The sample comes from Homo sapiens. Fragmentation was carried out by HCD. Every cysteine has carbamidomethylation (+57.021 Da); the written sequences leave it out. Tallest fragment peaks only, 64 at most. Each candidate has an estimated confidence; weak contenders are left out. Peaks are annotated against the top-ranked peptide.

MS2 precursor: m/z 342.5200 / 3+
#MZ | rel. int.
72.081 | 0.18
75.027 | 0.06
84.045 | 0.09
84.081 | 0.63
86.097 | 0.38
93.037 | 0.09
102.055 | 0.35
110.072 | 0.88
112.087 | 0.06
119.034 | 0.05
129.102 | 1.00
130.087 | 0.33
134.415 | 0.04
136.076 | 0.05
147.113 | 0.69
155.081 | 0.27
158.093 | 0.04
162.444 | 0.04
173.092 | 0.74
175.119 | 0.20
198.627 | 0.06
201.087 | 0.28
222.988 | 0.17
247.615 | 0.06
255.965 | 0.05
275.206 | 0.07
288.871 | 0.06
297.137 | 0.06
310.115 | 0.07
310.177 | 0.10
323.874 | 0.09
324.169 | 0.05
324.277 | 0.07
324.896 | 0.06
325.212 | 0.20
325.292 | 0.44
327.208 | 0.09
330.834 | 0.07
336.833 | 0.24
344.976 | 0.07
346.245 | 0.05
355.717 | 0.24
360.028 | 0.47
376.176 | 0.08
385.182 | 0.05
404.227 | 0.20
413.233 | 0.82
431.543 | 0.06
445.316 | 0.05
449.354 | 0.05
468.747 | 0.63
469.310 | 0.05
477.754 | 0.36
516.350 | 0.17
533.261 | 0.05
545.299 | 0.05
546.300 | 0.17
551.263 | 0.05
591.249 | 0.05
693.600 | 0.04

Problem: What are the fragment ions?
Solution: y1 = 147.11; y2 = 275.21; y3 = 346.25; y4 = 445.32; y5 = 516.35; y6^2 = 327.21; y7^2 = 355.72; y8^2 = 413.23; y9^2 = 477.75; b2 = 201.09; b8^2 = 376.18; y1-H2O = 129.10; y1-NH3 = 130.09; y8-H2O^2 = 404.23; y9-H2O^2 = 468.75; a2 = 173.09; internal DGH = 310.12; Imm-V = 72.08; Imm-E-H2O = 84.05; Imm-K-NH3 = 84.08; Imm-E = 102.06; Imm-H = 110.07

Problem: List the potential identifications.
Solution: {"AEDGHAVAKK": "confident"}

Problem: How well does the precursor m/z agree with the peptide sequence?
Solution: The m/z should be 342.5173 in theory, so the error is +7.8 ppm.

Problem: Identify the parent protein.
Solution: Lamin-B2 (LMNB2, Q03252), residues 187 to 196.